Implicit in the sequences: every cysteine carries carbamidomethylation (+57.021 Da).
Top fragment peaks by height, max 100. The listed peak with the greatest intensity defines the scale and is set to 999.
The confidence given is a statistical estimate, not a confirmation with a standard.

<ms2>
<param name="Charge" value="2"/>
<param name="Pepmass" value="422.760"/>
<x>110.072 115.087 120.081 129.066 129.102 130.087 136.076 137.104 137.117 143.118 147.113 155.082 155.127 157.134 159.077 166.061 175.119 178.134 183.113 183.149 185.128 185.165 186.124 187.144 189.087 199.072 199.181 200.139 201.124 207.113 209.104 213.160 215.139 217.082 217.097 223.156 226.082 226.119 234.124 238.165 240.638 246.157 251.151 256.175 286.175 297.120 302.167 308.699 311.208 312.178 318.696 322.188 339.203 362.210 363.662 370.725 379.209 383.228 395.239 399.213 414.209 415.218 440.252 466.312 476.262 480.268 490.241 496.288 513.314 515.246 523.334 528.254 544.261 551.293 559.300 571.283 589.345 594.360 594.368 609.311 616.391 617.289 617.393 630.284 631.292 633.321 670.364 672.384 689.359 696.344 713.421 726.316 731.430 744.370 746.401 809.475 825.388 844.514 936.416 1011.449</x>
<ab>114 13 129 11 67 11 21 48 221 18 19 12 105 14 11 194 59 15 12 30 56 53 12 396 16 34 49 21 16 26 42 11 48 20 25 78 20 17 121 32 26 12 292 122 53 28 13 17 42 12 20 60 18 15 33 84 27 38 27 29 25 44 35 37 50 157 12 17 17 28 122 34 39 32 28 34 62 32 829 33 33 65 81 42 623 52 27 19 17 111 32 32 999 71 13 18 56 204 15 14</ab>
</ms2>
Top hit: IHAGPITK[Label:13C(6)15N(2)]
Chance of being right: 0.99
Chemical formula: C32[13C]6H65N9[15N]2O10
Monoisotopic mass: 843.5058 Da
Bond coverage: 7 of 7
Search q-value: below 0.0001
Source protein: 26S proteasome regulatory subunit 10B (PSMC6, P62333)
Assignments:
mz,ion
155.127,y1
256.175,y2
466.312,y4
523.334,y5
594.368,y6
731.430,y7
251.151,b2
322.188,b3
379.209,b4
476.262,b5
589.345,b6
137.117,y1-H2O
238.165,y2-H2O
713.421,y7-H2O
286.175,b6-H2O++
672.384,b7-H2O
223.156,a2
844.514,p
129.066,AG internal
155.082,GP internal
187.144,IT-CO internal
209.104,HA internal
215.139,IT internal
226.119,AGP internal
339.203,AGPI internal
110.072,immonium H

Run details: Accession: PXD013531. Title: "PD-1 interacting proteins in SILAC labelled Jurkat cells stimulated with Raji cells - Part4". The sample was obtained from Homo sapiens. Recorded for this sample: strain: Jurkat T cells with heavy-labelled Raji B cells; material: PD-1-OST affinity-purified complexes from cell lysate; extract: Strep-Tactin affinity purification. Digestion of the proteins employed trypsin. Instrument for these spectra: Orbitrap Fusion Lumos. Where isotope peaks gave a fragment's charge, it was converted to its singly charged m/z.